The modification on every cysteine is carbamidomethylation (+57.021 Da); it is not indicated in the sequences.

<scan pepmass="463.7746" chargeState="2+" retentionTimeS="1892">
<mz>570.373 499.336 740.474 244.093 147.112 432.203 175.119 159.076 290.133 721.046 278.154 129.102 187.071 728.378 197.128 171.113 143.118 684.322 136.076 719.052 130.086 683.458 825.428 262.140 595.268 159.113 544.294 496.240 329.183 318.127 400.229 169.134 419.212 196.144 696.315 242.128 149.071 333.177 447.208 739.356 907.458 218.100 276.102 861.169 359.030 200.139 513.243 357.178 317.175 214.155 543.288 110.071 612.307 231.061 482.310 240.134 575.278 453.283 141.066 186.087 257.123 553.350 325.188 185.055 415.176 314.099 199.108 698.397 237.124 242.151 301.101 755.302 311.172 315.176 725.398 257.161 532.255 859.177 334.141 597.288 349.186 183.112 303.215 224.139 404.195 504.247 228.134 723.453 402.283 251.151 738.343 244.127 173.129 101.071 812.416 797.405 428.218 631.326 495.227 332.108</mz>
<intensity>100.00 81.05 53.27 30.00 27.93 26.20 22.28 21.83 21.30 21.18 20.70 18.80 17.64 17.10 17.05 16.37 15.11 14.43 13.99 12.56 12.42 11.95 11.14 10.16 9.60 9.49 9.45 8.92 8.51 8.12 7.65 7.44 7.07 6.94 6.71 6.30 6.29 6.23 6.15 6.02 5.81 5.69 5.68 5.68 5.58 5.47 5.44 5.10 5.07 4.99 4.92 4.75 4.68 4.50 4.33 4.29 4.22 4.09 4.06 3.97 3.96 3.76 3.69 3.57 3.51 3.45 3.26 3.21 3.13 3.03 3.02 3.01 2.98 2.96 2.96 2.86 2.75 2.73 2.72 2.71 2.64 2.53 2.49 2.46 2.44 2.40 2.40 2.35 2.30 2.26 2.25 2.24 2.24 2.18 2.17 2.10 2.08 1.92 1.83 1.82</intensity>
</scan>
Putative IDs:
- DAGIAPVKR - near certain, 99%
Elemental formula: C40H71N13O12
Calculated monoisotopic mass: 925.5345 Da
Error: +0.1 ppm
Share of listed intensity explained: 39%
Cleavages seen: 7 of 8
Precursor neutral mass: 925.535 Da
Order taken from the database: D1-A2
Peak assignments: 175.12 y1, 303.22 y2, 402.28 y3, 499.34 y4, 570.37 y5, 683.46 y6, 740.47 y7, 187.07 b2, 244.09 b3, 357.18 b4, 428.22 b5, 482.31 y4-NH3, 553.35 y5-NH3, 723.45 y7-NH3, 159.08 a2, 329.18 a4, 242.15 int(AGI)

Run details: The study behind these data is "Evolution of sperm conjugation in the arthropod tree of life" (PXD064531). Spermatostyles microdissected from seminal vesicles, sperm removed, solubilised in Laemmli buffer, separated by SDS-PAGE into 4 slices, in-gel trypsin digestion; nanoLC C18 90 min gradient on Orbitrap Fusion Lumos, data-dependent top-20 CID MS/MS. Sample conditions: organism: Cuerna striata; material: spermatostyles (pooled from several males); extract: SDS-PAGE gel slice, in-gel tryptic digest; fraction: gel slice 2. Peptides were produced with trypsin as the protease. The measurements were made on Orbitrap Fusion Lumos.